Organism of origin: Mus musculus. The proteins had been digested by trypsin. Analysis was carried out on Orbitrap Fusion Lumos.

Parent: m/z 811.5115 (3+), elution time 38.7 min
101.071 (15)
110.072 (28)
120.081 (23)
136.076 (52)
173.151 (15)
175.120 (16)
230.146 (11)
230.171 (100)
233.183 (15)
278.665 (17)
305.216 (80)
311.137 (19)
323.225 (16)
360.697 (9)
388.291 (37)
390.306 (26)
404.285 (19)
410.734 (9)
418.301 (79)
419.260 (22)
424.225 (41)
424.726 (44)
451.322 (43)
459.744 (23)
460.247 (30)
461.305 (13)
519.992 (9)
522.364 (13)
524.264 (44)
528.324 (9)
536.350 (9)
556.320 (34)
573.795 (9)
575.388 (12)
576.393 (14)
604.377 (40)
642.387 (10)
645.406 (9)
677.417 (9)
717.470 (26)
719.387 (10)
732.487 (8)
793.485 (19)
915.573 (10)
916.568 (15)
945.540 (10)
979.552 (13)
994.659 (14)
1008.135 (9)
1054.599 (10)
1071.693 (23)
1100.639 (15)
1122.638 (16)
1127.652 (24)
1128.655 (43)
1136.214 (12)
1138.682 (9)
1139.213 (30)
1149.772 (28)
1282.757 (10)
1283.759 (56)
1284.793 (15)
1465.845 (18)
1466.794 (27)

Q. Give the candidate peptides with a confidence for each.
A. [+304.2071]-LWLK[+304.2071]PDMGK[+304.2071]K[+304.2071]
Confidence in the match: 95%

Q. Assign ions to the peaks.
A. whole tag = 305.216, b1 = 418.301, y6 = 1283.759, y1 = 451.322, b2 = 604.377, b4 = 1149.772, a1 = 390.306, b3 = 717.470, y4 = 1071.693, a2 = 576.393, b4++ = 575.388, y6++ = 642.387, y9++ = 1008.135, y4++ = 536.350